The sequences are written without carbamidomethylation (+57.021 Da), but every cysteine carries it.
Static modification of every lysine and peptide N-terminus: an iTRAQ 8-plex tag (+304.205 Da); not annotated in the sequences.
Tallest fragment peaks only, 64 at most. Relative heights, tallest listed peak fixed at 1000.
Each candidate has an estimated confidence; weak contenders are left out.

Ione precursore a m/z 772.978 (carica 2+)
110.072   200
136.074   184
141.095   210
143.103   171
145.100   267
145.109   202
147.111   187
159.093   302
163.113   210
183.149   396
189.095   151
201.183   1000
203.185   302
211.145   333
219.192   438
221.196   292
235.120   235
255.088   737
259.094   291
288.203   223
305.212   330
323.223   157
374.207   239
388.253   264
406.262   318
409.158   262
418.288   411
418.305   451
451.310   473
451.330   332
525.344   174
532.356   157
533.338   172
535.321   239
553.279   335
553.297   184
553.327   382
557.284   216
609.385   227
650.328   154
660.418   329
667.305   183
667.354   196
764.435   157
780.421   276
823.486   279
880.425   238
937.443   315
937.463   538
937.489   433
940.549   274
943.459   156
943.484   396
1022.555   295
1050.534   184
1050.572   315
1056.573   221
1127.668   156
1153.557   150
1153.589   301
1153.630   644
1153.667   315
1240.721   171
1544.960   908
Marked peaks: Y immonium 136.074; tag ion 305.212; b1 418.305; y1 451.310; y3 609.385; b3 660.418; b4 823.486; y7 1127.668
Possible sequences:
1. LLEYIGTK (very likely, 90%)
Monoisotopic mass: 1543.9435 Da
Explained intensity: 13%
Cleavages seen: 5 of 7
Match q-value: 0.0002
Measured neutral mass: 1543.941 Da

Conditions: Species: Arachis hypogaea. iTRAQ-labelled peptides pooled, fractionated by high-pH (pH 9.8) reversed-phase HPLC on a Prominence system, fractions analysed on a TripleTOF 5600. The sample: run type: fraction series; material: shell; extract: high-pH reversed-phase peptide fraction; itraq channels: mixed treatment conditions. Peptides were produced with trypsin as the protease. Acquisition instrument: TripleTOF 5600.